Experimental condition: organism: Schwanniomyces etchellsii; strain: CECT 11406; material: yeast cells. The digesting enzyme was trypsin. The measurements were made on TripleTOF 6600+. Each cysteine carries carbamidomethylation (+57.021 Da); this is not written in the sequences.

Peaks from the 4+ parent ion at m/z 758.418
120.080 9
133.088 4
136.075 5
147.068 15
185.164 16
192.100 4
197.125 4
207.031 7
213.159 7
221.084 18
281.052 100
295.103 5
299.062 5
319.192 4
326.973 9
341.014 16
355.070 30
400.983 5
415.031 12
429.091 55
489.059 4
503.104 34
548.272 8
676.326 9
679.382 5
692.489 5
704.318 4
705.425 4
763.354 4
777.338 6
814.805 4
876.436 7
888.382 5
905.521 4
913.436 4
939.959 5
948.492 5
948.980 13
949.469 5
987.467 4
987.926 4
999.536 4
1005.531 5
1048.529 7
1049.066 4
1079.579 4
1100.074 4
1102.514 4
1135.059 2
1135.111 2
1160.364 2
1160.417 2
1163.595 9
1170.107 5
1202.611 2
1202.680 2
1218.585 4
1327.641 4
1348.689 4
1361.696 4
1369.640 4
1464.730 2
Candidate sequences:
* VLLPVVAAATSIGLVYHYSSLSIQNDTAK | 90%
Elemental formula: C138H224N34O42
Theoretical neutral mass: 3029.6437 Da
Matched intensity: 16%
Cleavages seen: 9 of 28
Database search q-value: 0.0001
Fragment assignments: Y immonium at 136.075, a2+ at 185.164, b2+ at 213.159, y3+ at 319.192, y5+ at 548.272, y6+ at 676.326, y8+ at 876.436, y17-NH3++ at 939.959, y17++ at 948.492, y19++ at 1048.529, y11+ at 1163.595, y22++ at 1170.107